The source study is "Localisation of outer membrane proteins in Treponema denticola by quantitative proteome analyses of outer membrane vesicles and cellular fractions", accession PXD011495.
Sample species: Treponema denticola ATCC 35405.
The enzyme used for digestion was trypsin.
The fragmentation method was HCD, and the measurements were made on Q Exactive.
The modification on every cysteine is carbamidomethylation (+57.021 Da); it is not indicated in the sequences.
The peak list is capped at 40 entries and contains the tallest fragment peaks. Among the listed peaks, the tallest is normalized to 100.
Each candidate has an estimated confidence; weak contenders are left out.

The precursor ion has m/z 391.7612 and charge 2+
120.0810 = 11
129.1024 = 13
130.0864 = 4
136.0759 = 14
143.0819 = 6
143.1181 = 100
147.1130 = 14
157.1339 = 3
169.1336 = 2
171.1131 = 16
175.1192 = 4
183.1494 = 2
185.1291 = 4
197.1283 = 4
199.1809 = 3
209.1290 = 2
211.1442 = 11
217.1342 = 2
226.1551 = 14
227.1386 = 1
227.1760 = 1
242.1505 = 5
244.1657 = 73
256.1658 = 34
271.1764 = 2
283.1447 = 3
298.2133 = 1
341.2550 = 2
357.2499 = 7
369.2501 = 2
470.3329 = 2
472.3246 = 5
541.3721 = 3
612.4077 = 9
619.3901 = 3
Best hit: GIAALLPK (confidence 99%)
Calculated monoisotopic mass: 781.5062 Da | Share of listed intensity explained: 86% | Backbone bonds with an ion: 6 of 7 | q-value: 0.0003
Assigned peaks: 147.1130 y1, 244.1657 y2, 357.2499 y3, 470.3329 y4, 541.3721 y5, 612.4077 y6, 171.1131 b2, 242.1505 b3, 129.1024 y1-H2O, 130.0864 y1-NH3, 226.1551 y2-H2O, 227.1386 y2-NH3, 143.1181 a2, 143.0819 int AA, 157.1339 int IA-CO, 183.1494 int LP-CO, 185.1291 int IA, 199.1809 int LL-CO, 211.1442 int LP, 227.1760 int LL, 256.1658 int IAA, 298.2133 int ALL, 369.2501 int IAAL